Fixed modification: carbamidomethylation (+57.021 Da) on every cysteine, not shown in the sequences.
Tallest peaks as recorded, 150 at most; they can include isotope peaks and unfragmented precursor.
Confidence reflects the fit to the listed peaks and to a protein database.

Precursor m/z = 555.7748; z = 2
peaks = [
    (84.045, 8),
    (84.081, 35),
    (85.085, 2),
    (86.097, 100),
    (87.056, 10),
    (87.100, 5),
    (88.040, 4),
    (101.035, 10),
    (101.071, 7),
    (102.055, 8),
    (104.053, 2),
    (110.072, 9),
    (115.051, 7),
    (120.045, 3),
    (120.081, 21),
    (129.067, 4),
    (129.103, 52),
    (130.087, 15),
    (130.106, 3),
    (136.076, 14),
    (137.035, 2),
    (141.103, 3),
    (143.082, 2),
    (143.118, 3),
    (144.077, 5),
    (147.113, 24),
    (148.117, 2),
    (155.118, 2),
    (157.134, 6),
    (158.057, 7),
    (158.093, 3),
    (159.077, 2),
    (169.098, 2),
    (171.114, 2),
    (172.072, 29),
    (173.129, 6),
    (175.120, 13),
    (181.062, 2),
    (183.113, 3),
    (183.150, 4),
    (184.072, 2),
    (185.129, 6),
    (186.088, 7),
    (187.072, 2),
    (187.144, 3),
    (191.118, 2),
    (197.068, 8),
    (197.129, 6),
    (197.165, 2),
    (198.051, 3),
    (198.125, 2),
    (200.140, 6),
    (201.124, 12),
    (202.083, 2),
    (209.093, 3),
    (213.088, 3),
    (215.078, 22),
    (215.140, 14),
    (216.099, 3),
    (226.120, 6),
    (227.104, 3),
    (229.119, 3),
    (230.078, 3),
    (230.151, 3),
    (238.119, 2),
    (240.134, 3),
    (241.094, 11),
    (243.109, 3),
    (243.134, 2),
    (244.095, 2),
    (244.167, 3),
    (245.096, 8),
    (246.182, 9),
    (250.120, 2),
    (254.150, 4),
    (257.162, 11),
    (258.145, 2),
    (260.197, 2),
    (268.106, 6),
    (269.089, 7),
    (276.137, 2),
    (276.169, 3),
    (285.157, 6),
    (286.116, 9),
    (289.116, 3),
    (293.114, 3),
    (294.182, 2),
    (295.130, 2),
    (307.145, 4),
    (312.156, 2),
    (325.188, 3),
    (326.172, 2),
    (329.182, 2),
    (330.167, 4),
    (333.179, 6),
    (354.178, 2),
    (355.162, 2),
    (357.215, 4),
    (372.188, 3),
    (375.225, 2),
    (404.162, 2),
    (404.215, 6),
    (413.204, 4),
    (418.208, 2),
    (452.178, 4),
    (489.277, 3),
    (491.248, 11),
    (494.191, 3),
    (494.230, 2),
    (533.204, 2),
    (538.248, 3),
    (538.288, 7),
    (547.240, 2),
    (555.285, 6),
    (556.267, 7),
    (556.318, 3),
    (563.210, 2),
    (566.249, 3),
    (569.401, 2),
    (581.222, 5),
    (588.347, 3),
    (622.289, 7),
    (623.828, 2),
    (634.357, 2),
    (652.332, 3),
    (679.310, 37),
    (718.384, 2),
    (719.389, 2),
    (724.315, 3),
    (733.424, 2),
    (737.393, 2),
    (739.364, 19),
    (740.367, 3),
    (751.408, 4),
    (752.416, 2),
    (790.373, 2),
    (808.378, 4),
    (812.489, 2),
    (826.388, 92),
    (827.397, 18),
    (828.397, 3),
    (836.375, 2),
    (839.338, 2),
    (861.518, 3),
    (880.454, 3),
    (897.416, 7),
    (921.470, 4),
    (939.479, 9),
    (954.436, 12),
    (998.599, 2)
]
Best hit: [+42.0106]-EISDVYTNK (prob. 0.90)
Mods: acetylation on the N-terminus | Formula: C48H75N11O19 | Monoisotopic mass: 1109.5241 Da | Mass error: +9.9 ppm | Bond coverage: 4 of 8 | Order taken from the database: D4-N8
Fragment matches:
imm E-H2O 84.045
imm K-NH3 84.081
imm K-NH3 isotope 85.085
imm L/I 86.097
imm N 87.056
imm L/I isotope 87.100
imm D 88.040
imm E 102.055
y1-H2O 129.103
y1-NH3 130.087
y1-H2O isotope 130.106
imm Y 136.076
y1 147.113
y1 isotope 148.117
y6 739.364
y6 isotope 740.367
y7-H2O 808.378
y7 826.388
y7 isotope 827.397
y7 2nd isotope 828.397
y8-H2O 921.470
y8 939.479

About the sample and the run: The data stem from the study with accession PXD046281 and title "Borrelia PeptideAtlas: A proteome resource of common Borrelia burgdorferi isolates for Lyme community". The specimen is from Borreliella burgdorferi. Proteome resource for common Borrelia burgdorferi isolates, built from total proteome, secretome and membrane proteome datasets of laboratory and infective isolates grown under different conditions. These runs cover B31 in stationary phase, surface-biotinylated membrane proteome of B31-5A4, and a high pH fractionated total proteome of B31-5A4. Sample conditions: run type: fraction series; strain: B31-5A4; extract: total proteome, high pH reversed-phase fractionation; fraction: fraction 8.